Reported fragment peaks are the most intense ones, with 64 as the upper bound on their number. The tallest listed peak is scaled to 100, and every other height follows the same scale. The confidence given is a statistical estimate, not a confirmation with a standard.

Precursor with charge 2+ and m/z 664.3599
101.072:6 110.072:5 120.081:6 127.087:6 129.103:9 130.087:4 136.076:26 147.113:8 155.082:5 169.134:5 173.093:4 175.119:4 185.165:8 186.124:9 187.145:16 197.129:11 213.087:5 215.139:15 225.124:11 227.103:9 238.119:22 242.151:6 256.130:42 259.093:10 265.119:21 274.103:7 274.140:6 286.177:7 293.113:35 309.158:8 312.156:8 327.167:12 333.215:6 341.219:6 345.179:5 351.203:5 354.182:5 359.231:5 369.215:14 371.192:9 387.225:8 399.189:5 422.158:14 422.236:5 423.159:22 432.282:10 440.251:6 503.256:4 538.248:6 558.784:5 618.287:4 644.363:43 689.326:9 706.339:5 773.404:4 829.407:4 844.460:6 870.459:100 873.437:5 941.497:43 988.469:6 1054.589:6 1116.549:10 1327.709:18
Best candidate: ATTIAPEPDVSVK
Est. probability: 0.99
Not ruled out: none
Modifications: none; Chemical formula: C58H98N14O21; Calculated mass: 1326.7031 Da; Bond coverage: 9 of 12; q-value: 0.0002; Neutral mass: 1326.705 Da
Peaks accounted for: {"870.459": "y8", "941.497": "y9", "644.363": "y6", "256.130": "b3-H2O", "1327.709": "precursor", "187.145": "int TI-CO", "215.139": "int TI", "369.215": "b4-H2O", "197.129": "int TI-H2O", "432.282": "y4", "227.103": "int PE", "129.103": "y1-H2O", "147.113": "y1", "312.156": "int PDV", "387.225": "b4", "286.177": "int TIA", "333.215": "y3", "274.140": "b3", "1054.589": "y10", "440.251": "b5-H2O", "155.082": "b2-H2O", "359.231": "a4", "399.189": "int PDVS", "213.087": "int PD", "130.087": "y1-NH3", "773.404": "y7", "173.093": "b2"}

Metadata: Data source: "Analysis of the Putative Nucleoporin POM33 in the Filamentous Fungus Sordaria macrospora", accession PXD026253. Sample: Sordaria macrospora. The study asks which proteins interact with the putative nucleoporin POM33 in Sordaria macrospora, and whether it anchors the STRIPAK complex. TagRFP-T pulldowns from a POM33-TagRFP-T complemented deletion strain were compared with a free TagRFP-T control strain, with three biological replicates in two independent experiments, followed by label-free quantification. Protease used: trypsin. Acquisition was done on Q Exactive HF. Peaks come from MaxQuant's processed lists, in which most multiply charged fragments are given as 1+.